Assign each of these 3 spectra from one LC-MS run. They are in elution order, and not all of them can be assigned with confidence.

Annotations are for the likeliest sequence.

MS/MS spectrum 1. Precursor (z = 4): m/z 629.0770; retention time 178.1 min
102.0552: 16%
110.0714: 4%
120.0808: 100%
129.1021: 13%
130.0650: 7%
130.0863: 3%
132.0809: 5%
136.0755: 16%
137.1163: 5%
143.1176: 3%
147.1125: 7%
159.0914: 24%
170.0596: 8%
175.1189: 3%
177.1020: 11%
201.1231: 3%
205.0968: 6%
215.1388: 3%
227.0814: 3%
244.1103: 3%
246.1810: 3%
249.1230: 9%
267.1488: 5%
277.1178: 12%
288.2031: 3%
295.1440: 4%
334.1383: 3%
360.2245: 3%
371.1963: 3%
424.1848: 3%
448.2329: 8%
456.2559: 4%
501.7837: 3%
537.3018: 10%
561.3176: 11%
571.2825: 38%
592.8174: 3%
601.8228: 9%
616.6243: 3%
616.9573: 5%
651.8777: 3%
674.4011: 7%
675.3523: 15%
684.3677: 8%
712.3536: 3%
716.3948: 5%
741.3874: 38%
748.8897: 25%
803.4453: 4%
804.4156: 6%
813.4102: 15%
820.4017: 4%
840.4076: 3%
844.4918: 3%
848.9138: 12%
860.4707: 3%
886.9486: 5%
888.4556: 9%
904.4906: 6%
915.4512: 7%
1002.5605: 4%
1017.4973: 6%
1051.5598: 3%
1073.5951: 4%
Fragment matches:
ion	m/z
immonium E	102.0552
immonium F	120.0808
y1-H2O	129.1021
y1-NH3	130.0863
y1	147.1125
int GF-CO	177.1020
int GF	205.0968
y2	246.1810
int FE-CO	249.1230
int FF-CO	267.1488
int FE	277.1178
int FF	295.1440
int GFE	334.1383
y3	360.2245
b7^2	371.1963
int FEF	424.1848
b4	456.2559
y9^2	501.7837
y10^2	537.3018
b5	571.2825
y11-H2O^2	592.8174
y11^2	601.8228
y12^2	675.3523
b6	684.3677
y6	716.3948
b7	741.3874
y13^2	748.8897
y14^2	813.4102
y7	844.4918
y15^2	886.9486
b8	888.4556
y16^2	915.4512
y9	1002.5605
b9	1017.4973
y10	1073.5951
Ranking:
- RLADDLGFEFFEASAKENINVK (prob. 99%)
Elemental formula: C113H173N29O36; Protein's organism: Homo sapiens; Measured neutral mass: 2512.279 Da
Probably co-isolated: WGTDEDKFTEILC(cam)LR/3 at m/z 628.31, with y1 175.1189, y2 288.2031, y3 448.2329, y4 561.3176, y5 674.4011, y6 803.4453, y7 904.4906, y8 1051.5598

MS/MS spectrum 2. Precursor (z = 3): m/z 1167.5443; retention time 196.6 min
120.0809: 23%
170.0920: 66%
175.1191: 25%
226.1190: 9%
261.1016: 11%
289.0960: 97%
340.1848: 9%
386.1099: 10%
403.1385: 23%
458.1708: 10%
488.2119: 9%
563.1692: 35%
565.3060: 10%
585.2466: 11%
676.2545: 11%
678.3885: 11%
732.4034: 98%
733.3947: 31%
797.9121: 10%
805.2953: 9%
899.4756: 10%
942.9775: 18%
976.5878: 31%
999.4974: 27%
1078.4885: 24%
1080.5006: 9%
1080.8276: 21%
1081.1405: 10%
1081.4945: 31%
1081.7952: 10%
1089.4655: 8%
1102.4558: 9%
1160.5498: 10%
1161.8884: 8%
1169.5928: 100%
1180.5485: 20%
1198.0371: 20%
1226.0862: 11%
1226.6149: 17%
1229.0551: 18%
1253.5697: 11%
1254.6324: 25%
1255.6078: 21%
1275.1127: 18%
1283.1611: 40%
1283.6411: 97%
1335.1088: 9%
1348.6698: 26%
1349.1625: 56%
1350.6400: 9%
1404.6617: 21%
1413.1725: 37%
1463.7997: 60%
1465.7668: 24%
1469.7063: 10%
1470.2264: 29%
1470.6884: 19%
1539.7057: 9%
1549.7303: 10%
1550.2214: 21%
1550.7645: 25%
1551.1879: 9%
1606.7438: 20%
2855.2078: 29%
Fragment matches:
ion	m/z
immonium F	120.0809
y1	175.1191
int PGA	226.1190
a2	261.1016
b2	289.0960
int PLE	340.1848
b3-NH3	386.1099
b3	403.1385
int PGAFD	488.2119
b4	563.1692
y4	565.3060
b5	676.2545
y5	678.3885
y13^2	732.4034
b6	805.2953
y8	976.5878
y18^2	999.4974
y23^2	1254.6324
y24^2	1283.1611
y25^2	1348.6698
y25^2 iso1	1349.1625
y26-NH3^2	1404.6617
y26^2	1413.1725
y13	1463.7997
y27^2	1469.7063
y28^2	1549.7303
y28^2 iso1	1550.2214
y29^2	1606.7438
Ranking:
- (carb)-NMNC(cam)IEMGGNPLENSGFEPGAFDGLKLNYLR (prob. 90%)
Elemental formula: C150H230N42O49S3; Protein's organism: Homo sapiens; Measured neutral mass: 3499.611 Da

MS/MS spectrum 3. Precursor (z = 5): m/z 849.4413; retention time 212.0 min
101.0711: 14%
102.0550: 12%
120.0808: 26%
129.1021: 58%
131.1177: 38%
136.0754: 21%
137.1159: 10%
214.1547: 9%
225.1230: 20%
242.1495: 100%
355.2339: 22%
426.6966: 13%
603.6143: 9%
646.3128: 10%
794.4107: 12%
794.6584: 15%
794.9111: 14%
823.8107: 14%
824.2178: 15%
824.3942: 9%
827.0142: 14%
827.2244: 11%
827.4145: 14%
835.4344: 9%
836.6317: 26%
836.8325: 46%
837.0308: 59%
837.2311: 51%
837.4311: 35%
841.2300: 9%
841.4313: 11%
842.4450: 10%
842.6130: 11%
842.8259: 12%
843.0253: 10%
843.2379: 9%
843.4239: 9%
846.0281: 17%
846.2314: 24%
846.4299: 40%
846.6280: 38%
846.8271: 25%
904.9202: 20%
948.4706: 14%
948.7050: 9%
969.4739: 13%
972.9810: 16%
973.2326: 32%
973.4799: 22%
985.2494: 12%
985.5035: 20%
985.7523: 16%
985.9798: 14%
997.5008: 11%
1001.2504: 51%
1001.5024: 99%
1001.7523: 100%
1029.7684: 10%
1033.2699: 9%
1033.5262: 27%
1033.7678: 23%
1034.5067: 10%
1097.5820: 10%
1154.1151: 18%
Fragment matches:
ion	m/z
immonium Q	101.0711
immonium E	102.0550
y1-H2O	129.1021
a2	214.1547
b2-NH3	225.1230
b2	242.1495
b3	355.2339
y7^2	426.6966
y16^3	603.6143
y17^3	646.3128
b7-NH3	824.3942
precursor-CH4SO^5	836.6317
precursor-CH4SO^5 iso1	836.8325
precursor-CH4SO^5 iso2	837.0308
precursor-CH4SO^5 iso3	837.2311
b7	841.4313
precursor-NH3^5	846.0281
precursor-NH3^5 iso1	846.2314
b14-H2O^2	846.4299
y16^2	904.9202
b20^2	1154.1151
Ranking:
- IQLVEEELDRAQERLATALQKLEEAEKAADESERGM(ox)K (prob. 60%)
Measured neutral mass: 4242.170 Da

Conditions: Source organism: Homo sapiens. FFPE tissue protein extraction, Super-SILAC heavy reference spike-in, FASP digestion, strong anion exchange (SAX) fractionation into six fractions, LC-MS/MS on Q Exactive. Proteins were digested with trypsin. Fragmentation was done with HCD.